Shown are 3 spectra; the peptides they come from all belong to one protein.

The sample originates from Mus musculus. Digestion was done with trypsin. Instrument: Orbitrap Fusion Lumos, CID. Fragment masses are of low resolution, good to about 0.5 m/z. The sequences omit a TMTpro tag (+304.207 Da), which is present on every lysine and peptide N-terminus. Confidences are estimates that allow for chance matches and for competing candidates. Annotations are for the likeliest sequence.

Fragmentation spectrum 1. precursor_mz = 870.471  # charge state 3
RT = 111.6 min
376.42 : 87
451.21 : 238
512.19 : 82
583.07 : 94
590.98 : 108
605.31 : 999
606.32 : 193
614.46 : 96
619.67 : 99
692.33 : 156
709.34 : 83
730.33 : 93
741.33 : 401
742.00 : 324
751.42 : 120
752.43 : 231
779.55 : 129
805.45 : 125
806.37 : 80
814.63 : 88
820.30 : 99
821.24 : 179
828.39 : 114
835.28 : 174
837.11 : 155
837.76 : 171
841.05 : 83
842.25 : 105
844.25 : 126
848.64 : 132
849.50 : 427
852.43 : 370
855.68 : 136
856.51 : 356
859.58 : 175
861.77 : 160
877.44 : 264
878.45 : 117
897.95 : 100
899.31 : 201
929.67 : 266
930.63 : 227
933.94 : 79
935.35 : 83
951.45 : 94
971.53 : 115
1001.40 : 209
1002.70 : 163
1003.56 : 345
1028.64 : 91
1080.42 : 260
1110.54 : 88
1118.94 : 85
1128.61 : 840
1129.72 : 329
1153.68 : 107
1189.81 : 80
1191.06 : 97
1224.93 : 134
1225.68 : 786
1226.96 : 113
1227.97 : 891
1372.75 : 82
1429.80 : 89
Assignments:
m/z 451.21: y1 +K
m/z 605.31: y3 +PG
m/z 752.43: y4 +M[Oxidation]
m/z 899.31: y5 +F
m/z 590.98: y8^2 +PLA
m/z 619.67: y9^2 +G
m/z 741.33: y11^2 +PF
m/z 971.53: y15^2
m/z 1128.61: b7
m/z 1225.68: b8 +P
m/z 1372.75: b9 +F
m/z 1429.80: b10 +G
m/z 820.30: b12^2 +PL
m/z 929.67: b14^2 +AF
m/z 1080.42: b17^2 +M[Oxidation]PG
m/z 1110.54: b7-18
m/z 606.32: y3 isotope
m/z 1129.72: b7 isotope
Ranked matches:
1. LSYDVM[Oxidation]VPFGPLAFM[Oxidation]PGK 99%

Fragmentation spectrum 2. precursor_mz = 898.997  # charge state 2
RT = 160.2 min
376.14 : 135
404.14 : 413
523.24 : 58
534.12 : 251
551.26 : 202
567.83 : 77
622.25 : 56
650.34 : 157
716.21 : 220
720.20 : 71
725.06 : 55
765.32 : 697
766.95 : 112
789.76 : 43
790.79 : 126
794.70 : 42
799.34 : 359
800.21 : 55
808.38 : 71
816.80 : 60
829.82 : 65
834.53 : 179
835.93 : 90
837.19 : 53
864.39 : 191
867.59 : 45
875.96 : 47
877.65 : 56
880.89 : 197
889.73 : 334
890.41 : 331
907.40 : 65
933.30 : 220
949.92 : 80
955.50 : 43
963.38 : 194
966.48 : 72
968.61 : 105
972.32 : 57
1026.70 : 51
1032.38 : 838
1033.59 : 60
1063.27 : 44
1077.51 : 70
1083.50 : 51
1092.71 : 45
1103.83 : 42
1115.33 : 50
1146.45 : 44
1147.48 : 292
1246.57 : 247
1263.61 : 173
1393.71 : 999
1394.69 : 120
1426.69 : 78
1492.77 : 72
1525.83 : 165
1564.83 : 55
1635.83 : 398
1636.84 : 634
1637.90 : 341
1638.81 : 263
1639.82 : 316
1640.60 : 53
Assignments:
m/z 534.12: y4
m/z 720.20: y6 +GE
m/z 834.53: y7 +N
m/z 933.30: y8 +V
m/z 1032.38: y9 +V
m/z 1147.48: y10 +D
m/z 1246.57: y11 +V
m/z 1393.71: y12 +F
m/z 404.14: b1 +V
m/z 551.26: b2 +F
m/z 650.34: b3 +V
m/z 765.32: b4 +D
m/z 864.39: b5 +V
m/z 963.38: b6 +V
m/z 1077.51: b7 +N
m/z 1263.61: b9 +GE
m/z 1426.69: b10 +Y
m/z 1525.83: b11 +V
m/z 376.14: a1
m/z 523.24: a2
m/z 622.25: a3
m/z 889.73: precursor-18^2
m/z 1394.69: y12 isotope
Ranked matches:
1. VFVDVVNGEYVPR 99%

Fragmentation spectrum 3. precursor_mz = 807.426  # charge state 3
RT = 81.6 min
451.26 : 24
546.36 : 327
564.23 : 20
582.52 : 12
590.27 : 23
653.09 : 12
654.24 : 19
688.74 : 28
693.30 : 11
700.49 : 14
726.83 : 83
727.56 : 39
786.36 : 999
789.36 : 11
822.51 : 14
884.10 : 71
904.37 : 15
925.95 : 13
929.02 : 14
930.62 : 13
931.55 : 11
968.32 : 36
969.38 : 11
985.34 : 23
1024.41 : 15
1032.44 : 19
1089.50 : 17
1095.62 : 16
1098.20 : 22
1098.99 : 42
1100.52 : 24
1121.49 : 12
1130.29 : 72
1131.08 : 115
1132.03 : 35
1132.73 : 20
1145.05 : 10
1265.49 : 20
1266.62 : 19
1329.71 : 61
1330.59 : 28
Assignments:
m/z 451.26: y1 +K
m/z 726.83: y9^2
m/z 884.10: y13^2
m/z 968.32: b7
m/z 1329.71: b10 +FVD
m/z 546.36: y2-18 or y6^2
m/z 969.38: b7 isotope
m/z 1330.59: b10 isotope
Ranked matches:
1. M[Oxidation]SDAAGDFVDIREEIK 99%

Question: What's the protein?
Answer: Unconventional prefoldin RPB5 interactor (Uri1, Q3TLD5).

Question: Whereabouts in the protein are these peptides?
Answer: LSYDVMVPFGPLAFMPGK (70-87), MSDAAGDFVDIREEIK (149-164), VFVDVVNGEYVPR (391-403).

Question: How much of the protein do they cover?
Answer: They cover 9% of the protein, 47 of its 531 residues.